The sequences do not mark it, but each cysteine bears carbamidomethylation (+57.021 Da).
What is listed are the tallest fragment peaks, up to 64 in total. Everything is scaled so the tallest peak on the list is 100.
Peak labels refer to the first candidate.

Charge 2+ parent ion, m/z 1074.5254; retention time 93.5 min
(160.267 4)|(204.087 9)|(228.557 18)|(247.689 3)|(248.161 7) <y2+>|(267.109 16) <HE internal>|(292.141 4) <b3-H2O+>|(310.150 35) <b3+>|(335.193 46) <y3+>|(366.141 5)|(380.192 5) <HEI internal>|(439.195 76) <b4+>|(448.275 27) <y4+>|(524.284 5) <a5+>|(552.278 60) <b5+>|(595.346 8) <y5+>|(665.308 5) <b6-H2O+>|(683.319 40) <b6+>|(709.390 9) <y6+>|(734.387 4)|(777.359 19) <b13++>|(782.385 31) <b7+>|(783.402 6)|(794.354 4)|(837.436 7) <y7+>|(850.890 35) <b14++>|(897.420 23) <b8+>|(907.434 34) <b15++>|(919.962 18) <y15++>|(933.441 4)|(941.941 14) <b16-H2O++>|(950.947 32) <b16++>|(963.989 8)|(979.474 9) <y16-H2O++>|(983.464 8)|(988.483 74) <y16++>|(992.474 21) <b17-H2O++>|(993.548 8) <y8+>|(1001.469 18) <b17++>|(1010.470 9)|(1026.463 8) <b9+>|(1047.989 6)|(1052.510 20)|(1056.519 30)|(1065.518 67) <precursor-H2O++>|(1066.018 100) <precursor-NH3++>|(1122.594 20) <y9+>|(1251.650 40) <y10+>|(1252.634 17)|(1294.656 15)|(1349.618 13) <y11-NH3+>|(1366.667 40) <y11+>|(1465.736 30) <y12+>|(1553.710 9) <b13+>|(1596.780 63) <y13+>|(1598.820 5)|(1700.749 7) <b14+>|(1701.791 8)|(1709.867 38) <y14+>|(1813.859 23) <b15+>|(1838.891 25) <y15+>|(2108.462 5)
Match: TAHEIMVDEERQNFLSTK (0.99)
Chemical formula: C91H146N26O32S; Theoretical neutral mass: 2147.0317 Da; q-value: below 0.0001; Residues whose order the peaks leave open: T1-A2

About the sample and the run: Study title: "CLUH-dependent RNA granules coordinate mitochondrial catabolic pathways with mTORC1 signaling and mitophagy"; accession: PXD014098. Origin (species): Mus musculus. Proteins extracted in 4% SDS, acetone precipitated, reduced/alkylated, LysC/trypsin digested, SDB-RPS StageTip desalted; Easy nLC 1000 with 50 cm C18 column, 240 min gradient, Q Exactive Plus DDA top10 HCD; MaxQuant LFQ. The protease used was trypsin. Frag. method: HCD.